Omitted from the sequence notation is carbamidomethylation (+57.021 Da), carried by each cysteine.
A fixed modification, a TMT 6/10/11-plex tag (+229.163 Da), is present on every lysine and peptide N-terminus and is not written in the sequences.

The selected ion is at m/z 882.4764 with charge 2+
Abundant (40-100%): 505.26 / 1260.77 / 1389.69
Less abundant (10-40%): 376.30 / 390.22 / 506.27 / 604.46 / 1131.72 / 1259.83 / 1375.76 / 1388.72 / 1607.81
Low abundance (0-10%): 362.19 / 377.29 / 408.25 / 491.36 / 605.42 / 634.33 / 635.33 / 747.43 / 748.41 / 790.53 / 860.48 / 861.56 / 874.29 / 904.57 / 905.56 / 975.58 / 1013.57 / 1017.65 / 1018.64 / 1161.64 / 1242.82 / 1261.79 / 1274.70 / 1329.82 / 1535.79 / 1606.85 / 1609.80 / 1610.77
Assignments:
y1 +K	376.30
y2 +D	491.36
y3 +L	604.46
y4 +W	790.53
y5 +N	904.57
y6 +I	1017.65
y8 +EI	1259.83
b1 +C	390.22
b2 +N(+0.98)	505.26
b3 +E	634.33
b4 +I	747.43
b5 +I	860.48
b9	1388.72
y8-NH3	1242.82
a1	362.19
y1 M+1	377.29
b2 M+1	506.27
y3 M+1	605.42
b5 M+1	861.56
What it could be:
1. CN(+0.98)EIINWLDK (99%)
Calculated monoisotopic mass: 1762.9330 Da
Precursor error: +3.0 ppm
Share of listed intensity explained: 50%
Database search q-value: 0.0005
Order not shown by the fragments: none

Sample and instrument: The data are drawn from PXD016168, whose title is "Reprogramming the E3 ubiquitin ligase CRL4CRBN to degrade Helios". Sample organism: Homo sapiens. Sample conditions: run type: fraction series; strain: Jurkat; material: cells; health: T-cell acute lymphoblastic leukemia cell line; time: 4 hours; tmt channels: vehicle (DMSO) x3, ALV1 1 µM, ALV2 1 µM; fraction: 7. The peptides come from proteins digested with trypsin. MS/MS on Orbitrap Fusion Lumos, fragmentation by CID. Fragments were measured at unit resolution, so match them within 0.5 m/z.